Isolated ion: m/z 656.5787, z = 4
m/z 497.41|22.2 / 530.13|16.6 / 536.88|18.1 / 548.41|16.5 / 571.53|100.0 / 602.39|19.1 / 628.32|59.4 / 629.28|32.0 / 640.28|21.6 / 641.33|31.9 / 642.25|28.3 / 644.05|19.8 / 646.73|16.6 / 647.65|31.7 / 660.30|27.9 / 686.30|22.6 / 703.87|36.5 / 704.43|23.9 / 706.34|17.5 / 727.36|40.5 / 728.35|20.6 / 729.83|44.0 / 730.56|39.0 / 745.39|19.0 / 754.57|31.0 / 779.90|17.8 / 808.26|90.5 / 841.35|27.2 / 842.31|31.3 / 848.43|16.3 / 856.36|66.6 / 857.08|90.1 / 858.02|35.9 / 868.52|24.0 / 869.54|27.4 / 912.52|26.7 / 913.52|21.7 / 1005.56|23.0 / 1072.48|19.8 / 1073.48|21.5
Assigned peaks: y6 602.39, y8 848.43, y10 1072.48, y10^2+ 536.88, y12^2+ 644.05, y14^2+ 729.83, y16^2+ 808.26, y17^2+ 856.36, y17^3+ 571.53, b5 628.32, b7 841.35, b8 912.52, b6 or b14^2+ 727.36, b5 iso1 629.28
Candidate: HLYDVVNAPGVTADVSHMDTGAVVR [fairly confident]
Mods: none; Monoisotopic mass: 2622.2860 Da; Precursor mass error: -0.1 ppm; Matched intensity: 45%; Measured neutral mass: 2622.286 Da

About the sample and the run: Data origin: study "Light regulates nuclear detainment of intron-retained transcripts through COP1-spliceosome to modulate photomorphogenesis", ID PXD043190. Sample source (organism): Arabidopsis thaliana. Sample details: genotype: DCS6 overexpression (YFP tag); treatment: immunoprecipitation bait DCS6 (YFP tag). Digestion was done with trypsin. MS2 spectra: HCD, acquired on Orbitrap Fusion. The fragment scans are low resolution (about ±0.5 m/z).